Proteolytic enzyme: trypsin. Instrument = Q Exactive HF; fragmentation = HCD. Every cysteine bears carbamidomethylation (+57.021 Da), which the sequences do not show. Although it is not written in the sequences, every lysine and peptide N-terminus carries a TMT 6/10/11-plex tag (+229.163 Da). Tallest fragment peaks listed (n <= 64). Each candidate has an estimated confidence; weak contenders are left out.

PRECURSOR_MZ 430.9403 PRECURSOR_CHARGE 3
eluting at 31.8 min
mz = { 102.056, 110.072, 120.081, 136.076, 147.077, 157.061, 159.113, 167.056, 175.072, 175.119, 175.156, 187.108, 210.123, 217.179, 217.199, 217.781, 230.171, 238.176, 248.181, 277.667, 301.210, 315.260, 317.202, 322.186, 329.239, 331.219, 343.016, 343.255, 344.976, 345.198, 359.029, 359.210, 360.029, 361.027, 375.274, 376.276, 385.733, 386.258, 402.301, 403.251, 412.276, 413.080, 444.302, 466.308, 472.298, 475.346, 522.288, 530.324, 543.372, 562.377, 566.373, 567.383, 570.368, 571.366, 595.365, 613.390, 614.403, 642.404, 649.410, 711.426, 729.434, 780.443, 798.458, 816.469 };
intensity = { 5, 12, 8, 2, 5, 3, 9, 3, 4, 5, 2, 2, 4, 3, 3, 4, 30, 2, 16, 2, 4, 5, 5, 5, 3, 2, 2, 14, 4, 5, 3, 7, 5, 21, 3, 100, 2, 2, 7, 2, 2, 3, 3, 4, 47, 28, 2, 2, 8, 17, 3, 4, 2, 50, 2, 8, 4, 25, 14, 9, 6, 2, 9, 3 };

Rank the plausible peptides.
{"IEVASSVK": "very strong, 99%"}

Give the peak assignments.
376.276 -> y1+, 571.366 -> b3+, 472.298 -> b2+, 230.171 -> tag ion, 475.346 -> y2+, 642.404 -> b4+, 562.377 -> y3+, 649.410 -> y4+, 343.255 -> b1+, 159.113 -> int(SV-CO), 798.458 -> b6-H2O+, 711.426 -> b5-H2O+, 543.372 -> a3+, 729.434 -> b5+, 315.260 -> a1+, 147.077 -> int(SS-CO), 102.056 -> imm E, 175.072 -> int(SS), 816.469 -> b6+, 444.302 -> a2+, 157.061 -> int(SS-H2O), 238.176 -> y2++, 187.108 -> int(SV)